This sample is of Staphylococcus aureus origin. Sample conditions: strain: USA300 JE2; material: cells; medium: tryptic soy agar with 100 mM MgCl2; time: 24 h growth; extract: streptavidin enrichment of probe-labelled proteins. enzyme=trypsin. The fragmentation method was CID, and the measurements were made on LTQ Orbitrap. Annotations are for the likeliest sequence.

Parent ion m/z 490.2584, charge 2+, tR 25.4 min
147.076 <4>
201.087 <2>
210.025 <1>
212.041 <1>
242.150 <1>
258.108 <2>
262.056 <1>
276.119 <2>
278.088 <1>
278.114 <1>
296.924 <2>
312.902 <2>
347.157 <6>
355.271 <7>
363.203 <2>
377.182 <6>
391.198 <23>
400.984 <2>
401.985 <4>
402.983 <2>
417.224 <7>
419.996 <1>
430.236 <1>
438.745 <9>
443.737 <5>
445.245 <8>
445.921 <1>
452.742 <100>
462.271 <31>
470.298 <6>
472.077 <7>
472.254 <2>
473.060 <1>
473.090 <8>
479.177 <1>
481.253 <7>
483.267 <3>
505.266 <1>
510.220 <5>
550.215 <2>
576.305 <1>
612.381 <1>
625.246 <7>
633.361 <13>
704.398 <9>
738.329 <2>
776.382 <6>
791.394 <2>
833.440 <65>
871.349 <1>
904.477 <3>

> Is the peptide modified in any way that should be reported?
No modifications to list.

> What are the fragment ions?
147.076: y2, 276.119: y3, 347.157: y4, 510.220: y5, 625.246: y6, 738.329: y7, 355.271: b3, 470.298: b4, 633.361: b5, 704.398: b6, 833.440: b7, 417.224: b7++, 904.477: b8, 452.742: b8++, 258.108: y3-H2O, 443.737: b8-H2O++, 481.253: precursor-H2O++, 201.087: AE internal, 479.177: DYAE internal, 505.266: LLDY internal

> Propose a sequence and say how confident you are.
KLLDYAEAG (high)

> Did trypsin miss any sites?
The enzyme failed to cut after K1, giving a count of 1.

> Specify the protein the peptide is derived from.
Elongation factor Tu (tuf, P64028), residues 264 to 272.

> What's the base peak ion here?
The peak at m/z 452.742 comes from b8++, that is, the first 8 residues (KLLDYAEA), charge 2+.